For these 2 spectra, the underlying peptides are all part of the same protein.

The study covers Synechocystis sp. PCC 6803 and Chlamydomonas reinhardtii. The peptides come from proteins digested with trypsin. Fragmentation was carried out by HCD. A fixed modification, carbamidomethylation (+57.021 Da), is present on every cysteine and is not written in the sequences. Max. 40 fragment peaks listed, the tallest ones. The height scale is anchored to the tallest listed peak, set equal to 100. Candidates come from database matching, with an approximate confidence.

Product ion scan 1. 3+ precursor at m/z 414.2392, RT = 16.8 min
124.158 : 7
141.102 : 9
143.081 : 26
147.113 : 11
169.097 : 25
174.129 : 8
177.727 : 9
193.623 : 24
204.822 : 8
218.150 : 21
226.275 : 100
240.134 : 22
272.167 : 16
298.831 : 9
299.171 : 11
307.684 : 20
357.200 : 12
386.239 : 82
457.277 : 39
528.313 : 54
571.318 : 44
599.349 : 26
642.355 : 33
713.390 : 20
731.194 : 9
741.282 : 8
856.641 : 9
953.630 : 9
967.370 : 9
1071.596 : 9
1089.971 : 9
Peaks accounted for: 141.102 = internal AP-CO; 143.081 = internal AA; 147.113 = y1; 169.097 = internal AP; 193.623 = y4++; 218.150 = y2; 240.134 = internal AAP; 357.200 = b8++; 386.239 = y4; 457.277 = y5; 528.313 = y6; 571.318 = b6; 599.349 = y7; 642.355 = b7; 713.390 = b8
Peptide: KKDAGAAAAAPAAK, 0.99

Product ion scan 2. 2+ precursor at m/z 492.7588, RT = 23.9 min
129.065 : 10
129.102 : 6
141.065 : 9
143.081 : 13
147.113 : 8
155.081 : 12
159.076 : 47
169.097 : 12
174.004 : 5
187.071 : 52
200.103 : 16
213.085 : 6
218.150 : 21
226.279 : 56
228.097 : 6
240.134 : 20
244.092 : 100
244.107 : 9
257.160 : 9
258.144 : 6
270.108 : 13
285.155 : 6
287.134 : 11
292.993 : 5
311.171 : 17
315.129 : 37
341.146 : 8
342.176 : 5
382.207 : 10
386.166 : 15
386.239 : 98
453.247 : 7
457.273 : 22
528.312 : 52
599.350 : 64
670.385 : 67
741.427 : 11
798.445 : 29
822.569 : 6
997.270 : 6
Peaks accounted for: 129.065 = internal AG; 129.102 = y1-H2O; 143.081 = internal AA; 147.113 = y1; 159.076 = a2; 169.097 = internal AP; 187.071 = b2; 200.103 = internal AGA; 218.150 = y2; 240.134 = internal AAP; 244.092 = b3; 285.155 = internal AAAA; 287.134 = a4; 311.171 = internal AAAP; 315.129 = b4; 386.166 = b5; 386.239 = y4; 457.273 = y5; 528.312 = y6; 599.350 = y7; 670.385 = y8; 741.427 = y9; 798.445 = y10
Peptide: DAGAAAAAPAAK, 0.99

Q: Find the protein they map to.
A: tRNA-binding domain-containing protein (CHLRE_03g145967v5, A0A2K3DVD7, Chlamydomonas reinhardtii).

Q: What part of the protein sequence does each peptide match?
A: KKDAGAAAAAPAAK (254-267), DAGAAAAAPAAK (256-267).

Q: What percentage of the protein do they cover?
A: 14 of 443 residues, which is 3%.